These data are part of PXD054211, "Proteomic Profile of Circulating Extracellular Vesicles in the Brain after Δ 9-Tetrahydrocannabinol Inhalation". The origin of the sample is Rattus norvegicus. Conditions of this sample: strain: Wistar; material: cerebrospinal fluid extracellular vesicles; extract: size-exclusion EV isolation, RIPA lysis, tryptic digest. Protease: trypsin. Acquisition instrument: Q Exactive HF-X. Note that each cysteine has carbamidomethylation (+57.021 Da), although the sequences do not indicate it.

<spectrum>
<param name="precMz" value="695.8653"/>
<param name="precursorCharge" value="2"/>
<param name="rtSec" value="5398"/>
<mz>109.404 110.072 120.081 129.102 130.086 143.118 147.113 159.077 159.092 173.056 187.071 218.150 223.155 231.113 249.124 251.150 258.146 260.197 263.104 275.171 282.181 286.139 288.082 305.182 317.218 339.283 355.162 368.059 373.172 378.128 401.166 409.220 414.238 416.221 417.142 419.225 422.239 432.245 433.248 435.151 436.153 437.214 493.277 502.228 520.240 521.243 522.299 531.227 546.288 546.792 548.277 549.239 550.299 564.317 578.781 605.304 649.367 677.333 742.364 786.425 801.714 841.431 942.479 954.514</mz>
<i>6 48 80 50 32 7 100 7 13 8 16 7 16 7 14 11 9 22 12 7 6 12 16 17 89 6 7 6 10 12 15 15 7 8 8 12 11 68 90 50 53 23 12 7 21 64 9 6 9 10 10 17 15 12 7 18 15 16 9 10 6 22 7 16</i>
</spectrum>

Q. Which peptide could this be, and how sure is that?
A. GELHLVHWNSAK, 99%

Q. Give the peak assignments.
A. 110.07 [imm H] | 129.10 [y1-18] | 130.09 [y1-17] | 147.11 [y1] | 159.08 [a2] | 159.09 [imm W] | 187.07 [b2] | 218.15 [y2] | 305.18 [y3] | 409.22 [a4] | 419.23 [y4] | 437.21 [b4] | 493.28 [internal-ELHL] | 522.30 [a5] | 546.29 [y9^2] | 546.79 [y9^2 M+1] | 550.30 [b5] | 578.78 [b10-17^2] | 605.30 [y5] | 649.37 [b6] | 742.36 [y6] | 786.43 [b7] | 841.43 [y7] | 954.51 [y8]

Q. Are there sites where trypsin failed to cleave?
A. No missed sites.

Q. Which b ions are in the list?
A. b2, b4, b5, b6 and b7.

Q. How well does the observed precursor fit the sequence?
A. Error +0.5 ppm vs. calculated m/z 695.8649.

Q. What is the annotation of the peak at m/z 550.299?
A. m/z 550.299 corresponds to b5, i.e. the first 5 residues (GELHL), charge 1+.